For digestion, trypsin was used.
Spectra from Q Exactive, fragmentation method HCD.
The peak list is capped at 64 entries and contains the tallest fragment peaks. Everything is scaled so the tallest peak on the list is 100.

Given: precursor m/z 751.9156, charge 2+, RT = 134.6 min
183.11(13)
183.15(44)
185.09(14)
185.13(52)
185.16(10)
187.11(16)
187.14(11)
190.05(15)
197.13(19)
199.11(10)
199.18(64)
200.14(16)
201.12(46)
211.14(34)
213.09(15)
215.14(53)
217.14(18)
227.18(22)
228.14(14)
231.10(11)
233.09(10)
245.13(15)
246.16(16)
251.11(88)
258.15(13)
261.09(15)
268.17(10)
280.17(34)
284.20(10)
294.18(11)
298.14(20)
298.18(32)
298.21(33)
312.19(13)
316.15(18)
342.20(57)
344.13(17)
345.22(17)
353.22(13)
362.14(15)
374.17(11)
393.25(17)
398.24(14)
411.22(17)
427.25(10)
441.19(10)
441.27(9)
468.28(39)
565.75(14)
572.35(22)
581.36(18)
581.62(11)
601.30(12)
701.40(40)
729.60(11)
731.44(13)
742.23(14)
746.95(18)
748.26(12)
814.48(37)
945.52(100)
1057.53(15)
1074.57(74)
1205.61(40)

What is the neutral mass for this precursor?
(m/z − 1.00728) × 2 = 1501.817 Da.

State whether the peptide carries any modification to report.
No, there is none to report.

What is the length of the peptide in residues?
Residues: 13.

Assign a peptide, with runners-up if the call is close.
  ALLMEMLEQVVAR 90%

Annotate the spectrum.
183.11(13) ?
183.15(44) ?
185.09(14) ?
185.13(52) b2
185.16(10) ?
187.11(16) ?
187.14(11) ?
190.05(15) ?
197.13(19) ?
199.11(10) ?
199.18(64) ?
200.14(16) ?
201.12(46) ?
211.14(34) ?
213.09(15) ?
215.14(53) ?
217.14(18) ?
227.18(22) ?
228.14(14) ?
231.10(11) ?
233.09(10) ?
245.13(15) ?
246.16(16) y2
251.11(88) ?
258.15(13) ?
261.09(15) ?
268.17(10) ?
280.17(34) ?
284.20(10) ?
294.18(11) ?
298.14(20) ?
298.18(32) ?
298.21(33) b3
312.19(13) ?
316.15(18) ?
342.20(57) ?
344.13(17) ?
345.22(17) y3
353.22(13) ?
362.14(15) ?
374.17(11) internal LME
393.25(17) ?
398.24(14) ?
411.22(17) ?
427.25(10) ?
441.19(10) ?
441.27(9) ?
468.28(39) ?
565.75(14) ?
572.35(22) y5
581.36(18) ?
581.62(11) ?
601.30(12) ?
701.40(40) y6
729.60(11) ?
731.44(13) ?
742.23(14) ?
746.95(18) ?
748.26(12) ?
814.48(37) y7
945.52(100) y8
1057.53(15) y9-NH3
1074.57(74) y9
1205.61(40) y10

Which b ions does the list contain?
b2 and b3.

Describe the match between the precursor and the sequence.
m/z (calc) = 751.9071; error = +11.3 ppm.